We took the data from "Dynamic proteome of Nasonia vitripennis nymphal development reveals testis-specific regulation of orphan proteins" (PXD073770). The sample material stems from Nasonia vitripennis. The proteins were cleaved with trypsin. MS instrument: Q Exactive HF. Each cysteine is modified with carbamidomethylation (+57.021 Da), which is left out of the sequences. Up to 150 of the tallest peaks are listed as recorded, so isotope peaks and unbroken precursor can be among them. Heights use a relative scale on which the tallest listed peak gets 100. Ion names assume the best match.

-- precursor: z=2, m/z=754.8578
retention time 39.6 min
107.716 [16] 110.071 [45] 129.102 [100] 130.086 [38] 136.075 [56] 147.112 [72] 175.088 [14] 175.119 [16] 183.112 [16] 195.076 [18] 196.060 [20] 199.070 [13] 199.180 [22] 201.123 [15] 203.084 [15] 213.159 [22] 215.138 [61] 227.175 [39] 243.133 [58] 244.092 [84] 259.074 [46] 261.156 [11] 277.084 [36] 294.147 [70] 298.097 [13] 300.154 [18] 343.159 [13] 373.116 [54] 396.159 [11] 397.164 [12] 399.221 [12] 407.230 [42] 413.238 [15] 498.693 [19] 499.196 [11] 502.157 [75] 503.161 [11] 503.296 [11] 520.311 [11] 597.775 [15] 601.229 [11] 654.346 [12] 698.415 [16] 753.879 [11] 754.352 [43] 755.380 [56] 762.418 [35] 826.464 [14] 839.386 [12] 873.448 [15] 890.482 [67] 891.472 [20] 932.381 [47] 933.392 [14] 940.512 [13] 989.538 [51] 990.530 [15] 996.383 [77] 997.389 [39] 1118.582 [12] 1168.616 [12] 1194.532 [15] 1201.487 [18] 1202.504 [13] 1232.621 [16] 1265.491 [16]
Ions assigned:
  147.11 y1
  294.15 y2
  407.23 y3
  520.31 y4
  762.42 y6
  890.48 y7
  989.54 y8
  1118.58 y9
  1232.62 y10
  277.08 b2
  129.10 y1-H2O
  130.09 y1-NH3
  698.42 y6-CH4SO
  873.45 y7-NH3
  259.07 b2-H2O
  373.12 b3-H2O
  502.16 b4-H2O
  601.23 b5-H2O
  343.16 int NEV
  503.16 b4-H2O iso1
Match: EM[Oxidation]NEVQNQLLM[Oxidation]K
Match confidence: 99%
Other candidates: none
Modified residues: oxidation on M2 and oxidation on M11
Molecular formula: C61H105N17O23S2
Theoretical neutral mass: 1507.7011 Da
Mass error: -0.0 ppm
Residues the ladder does not order: E1-M2, N7-Q8